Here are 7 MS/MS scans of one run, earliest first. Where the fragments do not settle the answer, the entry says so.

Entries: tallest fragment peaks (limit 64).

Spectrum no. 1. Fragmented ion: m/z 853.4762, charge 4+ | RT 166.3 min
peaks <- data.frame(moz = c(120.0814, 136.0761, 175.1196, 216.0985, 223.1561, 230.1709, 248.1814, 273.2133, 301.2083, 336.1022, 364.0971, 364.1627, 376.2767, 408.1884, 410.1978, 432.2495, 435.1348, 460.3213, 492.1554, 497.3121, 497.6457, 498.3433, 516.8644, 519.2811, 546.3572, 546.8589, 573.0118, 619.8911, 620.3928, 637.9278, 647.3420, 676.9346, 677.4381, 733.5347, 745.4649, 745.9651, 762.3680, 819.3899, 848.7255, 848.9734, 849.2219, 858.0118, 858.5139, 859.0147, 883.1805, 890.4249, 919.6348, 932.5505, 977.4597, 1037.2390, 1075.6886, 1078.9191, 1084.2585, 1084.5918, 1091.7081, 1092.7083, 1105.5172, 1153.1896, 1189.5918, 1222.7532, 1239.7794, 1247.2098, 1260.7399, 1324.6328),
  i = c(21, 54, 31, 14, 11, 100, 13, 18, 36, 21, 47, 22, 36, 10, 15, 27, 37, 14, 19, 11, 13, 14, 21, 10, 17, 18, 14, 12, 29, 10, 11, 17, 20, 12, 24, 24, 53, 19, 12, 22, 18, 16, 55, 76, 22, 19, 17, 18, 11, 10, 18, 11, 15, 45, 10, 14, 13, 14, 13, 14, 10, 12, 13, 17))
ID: [TMT6plex]-AMSQDGASQFQEVIRQELELSVK[TMT6plex]K[TMT6plex] picked at isotope +2 [highly likely]
Ion assignments:
| m/z | ion |
|---|---|
| 120.0814 | immonium F |
| 216.0985 | GAS internal |
| 230.1709 | tag ion |
| 273.2133 | a1 |
| 301.2083 | b1 |
| 376.2767 | y1 |
| 432.2495 | b2 |
| 460.3213 | y4 2+ |
| 516.8644 | y5 2+ |
| 519.2811 | b3 |
| 637.9278 | y7 2+ |
| 647.3420 | b4 |
| 733.5347 | y2 |
| 762.3680 | b5 |
| 819.3899 | b6 |
| 848.7255 | precursor-NH3 4+ |
| 848.9734 | precursor-NH3 4+ isotope |
| 849.2219 | precursor-NH3 4+ 2nd isotope |
| 883.1805 | y19 3+ |
| 890.4249 | b7 |
| 919.6348 | y4 |
| 977.4597 | b8 |
| 1105.5172 | b9 |

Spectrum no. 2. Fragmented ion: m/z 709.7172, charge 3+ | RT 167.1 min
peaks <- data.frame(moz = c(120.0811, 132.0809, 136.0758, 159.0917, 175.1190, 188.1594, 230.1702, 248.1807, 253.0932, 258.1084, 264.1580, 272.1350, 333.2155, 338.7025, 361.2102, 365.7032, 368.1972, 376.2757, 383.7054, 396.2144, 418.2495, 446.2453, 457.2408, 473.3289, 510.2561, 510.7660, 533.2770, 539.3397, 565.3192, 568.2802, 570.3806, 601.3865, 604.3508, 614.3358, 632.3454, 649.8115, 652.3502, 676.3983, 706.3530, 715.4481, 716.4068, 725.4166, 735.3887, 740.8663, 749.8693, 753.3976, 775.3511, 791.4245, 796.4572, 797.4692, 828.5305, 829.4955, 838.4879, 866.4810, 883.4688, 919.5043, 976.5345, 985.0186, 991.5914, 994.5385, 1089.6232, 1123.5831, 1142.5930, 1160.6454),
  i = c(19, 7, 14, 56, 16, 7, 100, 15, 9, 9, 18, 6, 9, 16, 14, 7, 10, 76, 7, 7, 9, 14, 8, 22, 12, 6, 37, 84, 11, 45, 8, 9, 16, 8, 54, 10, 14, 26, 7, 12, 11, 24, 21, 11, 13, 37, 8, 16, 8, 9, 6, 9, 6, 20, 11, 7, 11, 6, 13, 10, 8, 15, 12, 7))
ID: [TMT6plex]-STFSTLQELVDHYK[TMT6plex] picked at isotope +1 [highly likely]
Ion assignments:
| m/z | ion |
|---|---|
| 120.0811 | immonium F |
| 136.0758 | immonium Y |
| 230.1702 | tag ion |
| 338.7025 | y3 2+ |
| 376.2757 | y1 |
| 396.2144 | y4 2+ |
| 418.2495 | b2 |
| 539.3397 | y2 |
| 565.3192 | b3 |
| 652.3502 | b4 |
| 676.3983 | y3 |
| 735.3887 | b5-H2O |
| 753.3976 | b5 |
| 791.4245 | y4 |
| 838.4879 | a6 |
| 866.4810 | b6 |
| 976.5345 | b7-H2O |
| 994.5385 | b7 |
| 1123.5831 | b8 |

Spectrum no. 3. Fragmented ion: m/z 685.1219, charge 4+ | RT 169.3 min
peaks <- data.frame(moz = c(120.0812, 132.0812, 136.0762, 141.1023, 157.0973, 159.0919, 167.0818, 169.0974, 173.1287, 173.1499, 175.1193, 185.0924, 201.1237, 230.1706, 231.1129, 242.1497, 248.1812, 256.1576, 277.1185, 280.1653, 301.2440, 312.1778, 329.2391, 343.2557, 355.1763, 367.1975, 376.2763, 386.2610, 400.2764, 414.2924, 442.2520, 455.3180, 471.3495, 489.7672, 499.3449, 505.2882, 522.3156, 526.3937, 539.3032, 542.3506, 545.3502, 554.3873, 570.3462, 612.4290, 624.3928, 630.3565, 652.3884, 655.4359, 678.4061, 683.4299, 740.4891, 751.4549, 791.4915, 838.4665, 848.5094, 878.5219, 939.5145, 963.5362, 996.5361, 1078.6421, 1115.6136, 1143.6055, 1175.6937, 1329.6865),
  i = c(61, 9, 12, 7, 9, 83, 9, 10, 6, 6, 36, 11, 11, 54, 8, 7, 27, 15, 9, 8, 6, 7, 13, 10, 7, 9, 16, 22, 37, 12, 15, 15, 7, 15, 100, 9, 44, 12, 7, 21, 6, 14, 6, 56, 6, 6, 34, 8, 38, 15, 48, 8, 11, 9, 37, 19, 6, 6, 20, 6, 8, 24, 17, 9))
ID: [TMT6plex]-M[Oxidation]EPLWTGFWPAPSLSLGVPLHR picked at isotope +1 [more likely than not]
Ion assignments:
| m/z | ion |
|---|---|
| 120.0812 | immonium F |
| 159.0919 | immonium W |
| 175.1193 | y1 |
| 230.1706 | tag ion |
| 312.1778 | y2 |
| 355.1763 | WPA internal |
| 442.2520 | b2-CH4SO |
| 505.2882 | y4-NH3 |
| 522.3156 | y4 |
| 539.3032 | b3-CH4SO |
| 652.3884 | b4-CH4SO |
| 678.4061 | y6 |
| 791.4915 | y7 |
| 838.4665 | b5-CH4SO |
| 878.5219 | y8 |
| 939.5145 | b6-CH4SO |
| 996.5361 | b7-CH4SO |
| 1078.6421 | y10 |
| 1143.6055 | b8-CH4SO |
| 1175.6937 | y11 |
| 1329.6865 | b9-CH4SO |

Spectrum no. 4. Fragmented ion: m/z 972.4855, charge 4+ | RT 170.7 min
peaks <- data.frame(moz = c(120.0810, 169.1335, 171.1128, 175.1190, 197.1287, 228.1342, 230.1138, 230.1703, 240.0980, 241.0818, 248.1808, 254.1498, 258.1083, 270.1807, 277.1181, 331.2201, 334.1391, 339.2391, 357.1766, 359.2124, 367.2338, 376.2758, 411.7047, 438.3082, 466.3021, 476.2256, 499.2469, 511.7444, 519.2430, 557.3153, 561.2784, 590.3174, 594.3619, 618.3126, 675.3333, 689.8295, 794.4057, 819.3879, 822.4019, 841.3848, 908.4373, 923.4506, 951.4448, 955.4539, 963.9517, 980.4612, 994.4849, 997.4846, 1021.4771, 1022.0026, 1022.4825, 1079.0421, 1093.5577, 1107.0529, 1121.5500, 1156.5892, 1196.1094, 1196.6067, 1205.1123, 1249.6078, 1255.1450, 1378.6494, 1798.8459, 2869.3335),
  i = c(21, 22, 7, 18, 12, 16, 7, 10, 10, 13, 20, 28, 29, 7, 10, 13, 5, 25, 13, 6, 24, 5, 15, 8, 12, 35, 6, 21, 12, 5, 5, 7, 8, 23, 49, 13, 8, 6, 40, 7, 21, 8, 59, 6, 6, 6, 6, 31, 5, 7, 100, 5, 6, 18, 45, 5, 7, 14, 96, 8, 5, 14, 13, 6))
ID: [TMT6plex]-EC[Carbamidomethyl]VGFEAVQEVPVGLVQPASATLYDYYNPERR picked at isotope +1 [almost certain]
Ion assignments:
| m/z | ion |
|---|---|
| 120.0810 | immonium F |
| 169.1335 | VP-CO internal |
| 171.1128 | AV internal |
| 175.1190 | y1 |
| 197.1287 | VP internal |
| 228.1342 | VQ internal |
| 230.1138 | ASA internal |
| 230.1703 | tag ion |
| 240.0980 | QE-H2O internal |
| 254.1498 | PVG internal |
| 258.1083 | QE internal |
| 270.1807 | VGL internal |
| 277.1181 | FE internal |
| 331.2201 | y2 |
| 334.1391 | GFE internal |
| 357.1766 | VQE internal |
| 359.2124 | b1 |
| 367.2338 | PVGL internal |
| 466.3021 | PVGLV internal |
| 499.2469 | y7 2+ |
| 519.2430 | b2 |
| 557.3153 | y4 |
| 590.3174 | a3 |
| 594.3619 | PVGLVQ internal |
| 618.3126 | b3 |
| 675.3333 | b4 |
| 794.4057 | a5 |
| 822.4019 | b5 |
| 908.4373 | y15 2+ |
| 923.4506 | a6 |
| 951.4448 | b6 |
| 963.9517 | y16-NH3 2+ |
| 980.4612 | y7-NH3 |
| 994.4849 | a7 |
| 997.4846 | y7 |
| 1022.0026 | y17 2+ |
| 1022.4825 | b7 |
| 1093.5577 | a8 |
| 1107.0529 | y19 2+ |
| 1121.5500 | b8 |
| 1156.5892 | y20 2+ |
| 1196.1094 | y21-H2O 2+ |
| 1196.6067 | y21-NH3 2+ |
| 1205.1123 | y21 2+ |
| 1249.6078 | b9 |
| 1378.6494 | b10 |
| 1798.8459 | y15-NH3 |

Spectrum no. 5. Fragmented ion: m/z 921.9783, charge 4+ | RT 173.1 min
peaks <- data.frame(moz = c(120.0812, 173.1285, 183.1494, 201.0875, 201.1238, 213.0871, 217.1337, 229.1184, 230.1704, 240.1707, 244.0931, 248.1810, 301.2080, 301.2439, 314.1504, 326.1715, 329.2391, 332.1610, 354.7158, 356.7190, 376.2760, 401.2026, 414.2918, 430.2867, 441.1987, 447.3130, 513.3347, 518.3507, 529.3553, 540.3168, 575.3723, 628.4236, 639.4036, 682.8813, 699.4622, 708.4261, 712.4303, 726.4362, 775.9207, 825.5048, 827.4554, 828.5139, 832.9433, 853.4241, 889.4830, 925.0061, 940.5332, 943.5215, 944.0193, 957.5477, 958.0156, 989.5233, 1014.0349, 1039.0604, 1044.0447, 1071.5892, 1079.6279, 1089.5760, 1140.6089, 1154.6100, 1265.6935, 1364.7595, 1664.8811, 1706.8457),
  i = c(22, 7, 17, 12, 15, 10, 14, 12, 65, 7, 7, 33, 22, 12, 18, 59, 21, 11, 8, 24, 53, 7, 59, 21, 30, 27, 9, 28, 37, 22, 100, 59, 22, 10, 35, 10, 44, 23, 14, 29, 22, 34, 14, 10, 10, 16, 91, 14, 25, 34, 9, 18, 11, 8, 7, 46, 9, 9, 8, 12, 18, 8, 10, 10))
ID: [TMT6plex]-VTVVAEENPFSMAM[Oxidation]LLSEEC[Carbamidomethyl]FILDHGAAK[TMT6plex] picked at isotope +2 [about even] / [TMT6plex]-VTVVAEENPFSM[Oxidation]AMLLSEEC[Carbamidomethyl]FILDHGAAK[TMT6plex] picked at isotope +2 [about even] / [TMT6plex]-VTVVAEENP[Oxidation]FSMAMLLSEEC[Carbamidomethyl]FILDHGAAK[TMT6plex] picked at isotope +2 [less likely]
Ion assignments, taking the likeliest candidate:
| m/z | ion |
|---|---|
| 120.0812 | immonium F |
| 173.1285 | TV-CO internal |
| 201.0875 | AE internal |
| 201.1238 | TV internal |
| 229.1184 | LD internal |
| 230.1704 | tag ion |
| 244.0931 | EN internal |
| 301.2439 | a1 |
| 314.1504 | PFS-H2O internal |
| 329.2391 | b1 |
| 332.1610 | PFS internal |
| 356.7190 | y5 2+ |
| 376.2760 | y1 |
| 430.2867 | b2 |
| 447.3130 | y2 |
| 518.3507 | y3 |
| 529.3553 | b3 |
| 575.3723 | y4 |
| 628.4236 | b4 |
| 699.4622 | b5 |
| 712.4303 | y5 |
| 827.4554 | y6 |
| 853.4241 | y13 2+ |
| 940.5332 | y7 |
| 957.5477 | b7 |
| 1071.5892 | b8 |

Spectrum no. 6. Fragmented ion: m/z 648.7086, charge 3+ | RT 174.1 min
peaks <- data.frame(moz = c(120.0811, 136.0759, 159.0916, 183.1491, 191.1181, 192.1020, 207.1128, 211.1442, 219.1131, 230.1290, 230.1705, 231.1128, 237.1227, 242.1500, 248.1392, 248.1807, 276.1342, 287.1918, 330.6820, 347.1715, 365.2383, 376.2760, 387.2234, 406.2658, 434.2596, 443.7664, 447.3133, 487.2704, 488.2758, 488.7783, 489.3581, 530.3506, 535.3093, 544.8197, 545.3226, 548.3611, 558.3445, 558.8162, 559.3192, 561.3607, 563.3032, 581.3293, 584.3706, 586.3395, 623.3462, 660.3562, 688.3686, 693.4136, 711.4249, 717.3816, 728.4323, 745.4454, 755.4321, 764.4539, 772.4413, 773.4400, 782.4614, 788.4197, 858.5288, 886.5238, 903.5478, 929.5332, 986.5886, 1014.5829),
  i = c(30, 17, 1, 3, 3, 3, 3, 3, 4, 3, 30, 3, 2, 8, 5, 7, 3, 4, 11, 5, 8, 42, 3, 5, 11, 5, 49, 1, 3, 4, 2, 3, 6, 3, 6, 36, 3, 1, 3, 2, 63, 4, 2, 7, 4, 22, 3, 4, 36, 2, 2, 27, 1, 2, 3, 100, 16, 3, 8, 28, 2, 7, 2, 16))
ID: [TMT6plex]-GFEPLIQFAYTAK[TMT6plex] picked at isotope +1 [almost certain]
Ion assignments:
| m/z | ion |
|---|---|
| 120.0811 | immonium F |
| 136.0759 | immonium Y |
| 183.1491 | PL-CO internal |
| 191.1181 | FA-CO internal |
| 211.1442 | PL internal |
| 219.1131 | FA internal |
| 230.1705 | tag ion |
| 242.1500 | IQ internal |
| 248.1392 | QF-CO internal |
| 276.1342 | QF internal |
| 287.1918 | b1 |
| 347.1715 | QFA internal |
| 376.2760 | y1 |
| 406.2658 | a2 |
| 434.2596 | b2 |
| 447.3133 | y2 |
| 530.3506 | y3-H2O |
| 535.3093 | a3 |
| 548.3611 | y3 |
| 563.3032 | b3 |
| 660.3562 | b4 |
| 693.4136 | y4-H2O |
| 711.4249 | y4 |
| 745.4454 | a5 |
| 755.4321 | y11 2+ |
| 764.4539 | y5-H2O |
| 773.4400 | b5 |
| 782.4614 | y5 |
| 858.5288 | a6 |
| 886.5238 | b6 |
| 929.5332 | y6 |
| 986.5886 | a7 |
| 1014.5829 | b7 |

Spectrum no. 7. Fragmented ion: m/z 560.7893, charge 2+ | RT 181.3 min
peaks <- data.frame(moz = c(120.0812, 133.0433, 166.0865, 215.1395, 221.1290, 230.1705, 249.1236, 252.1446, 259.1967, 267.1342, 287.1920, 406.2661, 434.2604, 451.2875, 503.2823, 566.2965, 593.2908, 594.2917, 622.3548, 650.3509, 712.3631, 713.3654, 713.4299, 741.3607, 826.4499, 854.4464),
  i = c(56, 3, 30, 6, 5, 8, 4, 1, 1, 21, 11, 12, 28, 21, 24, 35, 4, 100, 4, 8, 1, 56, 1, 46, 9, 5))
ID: [TMT6plex]-GFC[Carbamidomethyl]FITF [almost certain]
Ion assignments:
| m/z | ion |
|---|---|
| 120.0812 | immonium F |
| 133.0433 | immonium C(cam) |
| 166.0865 | y1 |
| 215.1395 | IT internal |
| 230.1705 | tag ion |
| 249.1236 | y2-H2O |
| 259.1967 | a1 |
| 267.1342 | y2 |
| 287.1920 | b1 |
| 406.2661 | a2 |
| 434.2604 | b2 |
| 566.2965 | a3 |
| 594.2917 | b3 |
| 713.3654 | a4 |
| 741.3607 | b4 |
| 826.4499 | a5 |
| 854.4464 | b5 |

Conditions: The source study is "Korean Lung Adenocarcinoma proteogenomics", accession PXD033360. Organism: Homo sapiens. The enzyme used for digestion was trypsin. Fragmentation by HCD; spectra measured on Q Exactive.